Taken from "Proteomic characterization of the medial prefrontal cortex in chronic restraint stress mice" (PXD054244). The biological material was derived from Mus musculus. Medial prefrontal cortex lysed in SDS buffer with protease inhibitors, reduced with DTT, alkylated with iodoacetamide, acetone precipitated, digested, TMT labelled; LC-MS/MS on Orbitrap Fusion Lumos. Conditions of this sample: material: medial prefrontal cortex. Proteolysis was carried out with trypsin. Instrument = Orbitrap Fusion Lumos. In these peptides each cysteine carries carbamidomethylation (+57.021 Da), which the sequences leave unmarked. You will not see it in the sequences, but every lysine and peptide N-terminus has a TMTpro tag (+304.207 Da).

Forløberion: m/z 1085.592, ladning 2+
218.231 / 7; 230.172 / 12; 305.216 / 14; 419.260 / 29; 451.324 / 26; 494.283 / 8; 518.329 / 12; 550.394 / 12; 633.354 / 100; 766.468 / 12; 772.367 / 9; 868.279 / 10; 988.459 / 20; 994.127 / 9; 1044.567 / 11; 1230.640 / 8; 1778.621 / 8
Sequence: NVDPPIWYDTDVK
How sure: high, 99%
Chemical formula: C88[13C]14H154N18[15N]4O29 | Theoretical neutral mass: 2169.1603 Da | Intensity explained: 79% | Backbone bonds with an ion: 8 of 12 | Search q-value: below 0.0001 | Protein match: Protein HID1 (Hid1, Q8R1F6) | Species: Mus musculus | Order taken from the database: P4-I6, Y8-D9, T10-D11
Assignments: b(3) at 633.354, b(1) at 419.260, y(1) at 451.324, whole tag at 305.216, b(2) at 518.329, y(4) at 766.468, y(2) at 550.394, y(6) at 1044.567, internal-PPIWYD at 772.367, y(7) at 1230.640, internal-PPIW at 494.283